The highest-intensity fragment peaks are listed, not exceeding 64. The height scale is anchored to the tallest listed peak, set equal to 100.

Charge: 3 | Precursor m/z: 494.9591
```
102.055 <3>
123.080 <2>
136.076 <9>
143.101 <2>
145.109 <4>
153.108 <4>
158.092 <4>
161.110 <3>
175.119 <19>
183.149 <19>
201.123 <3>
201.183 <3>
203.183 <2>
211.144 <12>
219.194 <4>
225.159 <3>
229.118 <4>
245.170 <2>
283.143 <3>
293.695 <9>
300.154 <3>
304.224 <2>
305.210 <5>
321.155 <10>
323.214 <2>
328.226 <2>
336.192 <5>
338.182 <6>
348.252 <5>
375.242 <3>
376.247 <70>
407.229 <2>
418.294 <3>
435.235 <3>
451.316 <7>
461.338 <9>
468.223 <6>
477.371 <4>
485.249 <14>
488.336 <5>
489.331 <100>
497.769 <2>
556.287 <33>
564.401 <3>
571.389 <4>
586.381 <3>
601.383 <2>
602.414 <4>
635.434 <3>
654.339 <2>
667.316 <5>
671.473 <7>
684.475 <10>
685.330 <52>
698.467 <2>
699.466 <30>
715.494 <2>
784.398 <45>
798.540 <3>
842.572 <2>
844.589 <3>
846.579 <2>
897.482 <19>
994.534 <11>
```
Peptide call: (itraq8)-ALPLVEAFYR 99%
Modified residues: an iTRAQ 8-plex tag on the N-terminus | Elemental formula: C64[13C]7H111N16[15N]O17 | Calculated mass: 1481.8549 Da | Precursor error: +0.4 ppm | Intensity explained: 81% | Protein match: 3-hydroxyisobutyrate dehydrogenase (PTTT1_LOCUS53018, A0A8J9T7E0) | Neutral mass: 1481.855 Da
Assigned peaks:
y1 175.119
y2 338.182
y3 485.249
y4 556.287
y5 685.330
y6 784.398
y7 897.482
y8 994.534
y8++ 497.769
b1 376.247
b2 489.331
b3 586.381
b4 699.466
b5 798.540
y1-NH3 158.092
y2-NH3 321.155
y3-NH3 468.223
y5-H2O 667.316
a1 348.252
a2 461.338
a4 671.473
int LP-CO 183.149
int VE-CO 201.123
int LP 211.144
int VE 229.118
int VEA 300.154
Imm-E 102.055
Imm-Y 136.076
tag ion 305.210

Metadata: Organism: Phaeodactylum tricornutum. Sample conditions: material: cells. Digestion protease: trypsin. The spectra were recorded on LTQ Orbitrap Velos.